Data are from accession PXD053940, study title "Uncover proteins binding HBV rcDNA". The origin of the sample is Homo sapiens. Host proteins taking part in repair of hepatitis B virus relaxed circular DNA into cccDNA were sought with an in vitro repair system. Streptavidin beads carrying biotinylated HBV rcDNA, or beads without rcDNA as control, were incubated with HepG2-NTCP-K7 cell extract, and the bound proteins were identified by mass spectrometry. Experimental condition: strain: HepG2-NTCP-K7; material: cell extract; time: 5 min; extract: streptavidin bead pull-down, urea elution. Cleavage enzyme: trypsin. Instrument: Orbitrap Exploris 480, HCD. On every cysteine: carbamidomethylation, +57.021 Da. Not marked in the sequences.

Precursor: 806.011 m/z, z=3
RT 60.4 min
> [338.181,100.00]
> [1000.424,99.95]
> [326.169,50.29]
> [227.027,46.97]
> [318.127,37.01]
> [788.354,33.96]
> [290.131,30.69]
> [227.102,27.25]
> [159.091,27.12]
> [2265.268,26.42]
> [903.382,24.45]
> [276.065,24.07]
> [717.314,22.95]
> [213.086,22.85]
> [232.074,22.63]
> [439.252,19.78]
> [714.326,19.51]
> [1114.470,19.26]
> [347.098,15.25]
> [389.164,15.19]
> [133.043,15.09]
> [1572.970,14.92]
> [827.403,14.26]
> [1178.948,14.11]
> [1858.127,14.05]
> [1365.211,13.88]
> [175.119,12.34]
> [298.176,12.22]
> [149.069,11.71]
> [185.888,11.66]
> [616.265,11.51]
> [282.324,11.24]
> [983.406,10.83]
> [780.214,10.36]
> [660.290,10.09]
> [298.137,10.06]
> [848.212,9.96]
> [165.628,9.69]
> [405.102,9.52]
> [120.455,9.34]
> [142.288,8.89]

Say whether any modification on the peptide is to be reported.
No reportable modification.

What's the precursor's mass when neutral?
Using (m/z − 1.00728) × 3, the mass is 2415.011 Da.

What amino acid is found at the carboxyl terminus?
The residue is arginine (R).

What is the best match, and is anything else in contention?
WMAPEVIACDENPDATYDYR - confident, 99%

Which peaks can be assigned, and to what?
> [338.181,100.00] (y2)
> [1000.424,99.95] (y8)
> [326.169,50.29] (int(PEV))
> [227.027,46.97] (?)
> [318.127,37.01] (b2)
> [788.354,33.96] (y6)
> [290.131,30.69] (a2)
> [227.102,27.25] (int(PE))
> [159.091,27.12] (Imm-W)
> [2265.268,26.42] (?)
> [903.382,24.45] (y7)
> [276.065,24.07] (int(CD))
> [717.314,22.95] (y5)
> [213.086,22.85] (int(PD))
> [232.074,22.63] (int(AC))
> [439.252,19.78] (int(PEVI))
> [714.326,19.51] (b6)
> [1114.470,19.26] (y9)
> [347.098,15.25] (int(ACD))
> [389.164,15.19] (b3)
> [133.043,15.09] (Imm-C(cam))
> [1572.970,14.92] (?)
> [827.403,14.26] (b7)
> [1178.948,14.11] (?)
> [1858.127,14.05] (?)
> [1365.211,13.88] (?)
> [175.119,12.34] (y1)
> [298.176,12.22] (?)
> [149.069,11.71] (?)
> [185.888,11.66] (?)
> [616.265,11.51] (y4)
> [282.324,11.24] (?)
> [983.406,10.83] (y8-NH3)
> [780.214,10.36] (?)
> [660.290,10.09] (?)
> [298.137,10.06] (int(APE))
> [848.212,9.96] (?)
> [165.628,9.69] (?)
> [405.102,9.52] (?)
> [120.455,9.34] (?)
> [142.288,8.89] (?)

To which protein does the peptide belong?
Misshapen-like kinase 1 (MINK1, Q8N4C8), residues 194 to 213 (not unique: other genes encoding it, 1).